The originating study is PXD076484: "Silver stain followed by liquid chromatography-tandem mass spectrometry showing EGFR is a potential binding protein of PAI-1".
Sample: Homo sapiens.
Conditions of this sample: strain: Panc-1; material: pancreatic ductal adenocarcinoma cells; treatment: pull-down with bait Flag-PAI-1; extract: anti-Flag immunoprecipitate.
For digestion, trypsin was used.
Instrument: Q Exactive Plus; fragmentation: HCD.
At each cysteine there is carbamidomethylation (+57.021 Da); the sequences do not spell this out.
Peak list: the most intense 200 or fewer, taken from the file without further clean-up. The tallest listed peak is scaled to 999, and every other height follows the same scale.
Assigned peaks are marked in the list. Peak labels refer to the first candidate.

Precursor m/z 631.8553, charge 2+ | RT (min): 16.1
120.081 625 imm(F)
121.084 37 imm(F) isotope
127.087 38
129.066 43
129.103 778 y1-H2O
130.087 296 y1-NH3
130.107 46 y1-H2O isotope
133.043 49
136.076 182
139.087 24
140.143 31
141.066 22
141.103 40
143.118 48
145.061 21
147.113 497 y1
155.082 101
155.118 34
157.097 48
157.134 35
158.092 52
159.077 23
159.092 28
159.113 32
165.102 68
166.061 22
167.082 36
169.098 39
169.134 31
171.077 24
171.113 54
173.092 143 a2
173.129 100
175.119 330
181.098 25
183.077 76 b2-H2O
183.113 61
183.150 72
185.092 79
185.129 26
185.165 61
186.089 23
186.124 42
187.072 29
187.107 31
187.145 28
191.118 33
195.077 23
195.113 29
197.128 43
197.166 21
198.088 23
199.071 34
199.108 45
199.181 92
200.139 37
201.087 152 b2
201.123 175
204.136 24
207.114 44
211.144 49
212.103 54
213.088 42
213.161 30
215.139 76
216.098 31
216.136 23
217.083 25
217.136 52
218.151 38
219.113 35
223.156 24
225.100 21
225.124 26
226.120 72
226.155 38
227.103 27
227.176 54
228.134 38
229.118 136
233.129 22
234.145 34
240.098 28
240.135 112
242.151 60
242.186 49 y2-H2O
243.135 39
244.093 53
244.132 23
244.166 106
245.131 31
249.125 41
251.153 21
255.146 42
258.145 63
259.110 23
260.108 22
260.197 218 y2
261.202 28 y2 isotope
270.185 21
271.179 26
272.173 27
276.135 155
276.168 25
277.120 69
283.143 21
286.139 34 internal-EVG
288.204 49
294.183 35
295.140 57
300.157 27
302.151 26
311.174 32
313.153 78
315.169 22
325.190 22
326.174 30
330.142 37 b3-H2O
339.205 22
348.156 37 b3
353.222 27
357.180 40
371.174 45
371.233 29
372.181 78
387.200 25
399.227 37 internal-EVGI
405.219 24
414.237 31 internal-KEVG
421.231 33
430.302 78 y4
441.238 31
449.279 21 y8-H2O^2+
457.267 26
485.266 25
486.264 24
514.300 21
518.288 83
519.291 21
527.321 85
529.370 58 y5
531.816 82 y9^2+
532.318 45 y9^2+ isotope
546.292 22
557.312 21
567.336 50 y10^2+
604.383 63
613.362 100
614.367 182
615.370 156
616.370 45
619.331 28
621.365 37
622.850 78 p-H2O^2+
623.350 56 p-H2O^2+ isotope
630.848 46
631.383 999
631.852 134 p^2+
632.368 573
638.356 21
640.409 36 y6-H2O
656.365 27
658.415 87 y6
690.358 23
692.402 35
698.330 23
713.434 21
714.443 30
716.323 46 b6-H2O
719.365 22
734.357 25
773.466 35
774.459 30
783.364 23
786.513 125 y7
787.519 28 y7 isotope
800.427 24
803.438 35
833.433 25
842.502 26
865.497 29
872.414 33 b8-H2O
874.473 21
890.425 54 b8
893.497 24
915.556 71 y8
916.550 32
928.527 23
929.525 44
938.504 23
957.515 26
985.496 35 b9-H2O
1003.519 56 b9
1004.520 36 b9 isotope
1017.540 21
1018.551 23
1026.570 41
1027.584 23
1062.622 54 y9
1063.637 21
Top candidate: EAFEKEVGIIK, probability 99%
Modifications: none
Chemical formula: C58H95N13O18
Mass error: +3.4 ppm
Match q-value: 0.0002
Protein match: Uveal autoantigen with coiled-coil domains and ankyrin repeats (UACA, Q9BZF9)
Position in protein: 1174-1184
Taxon: Homo sapiens
Precursor neutral mass: 1261.696 Da
Residues whose order the peaks leave open: none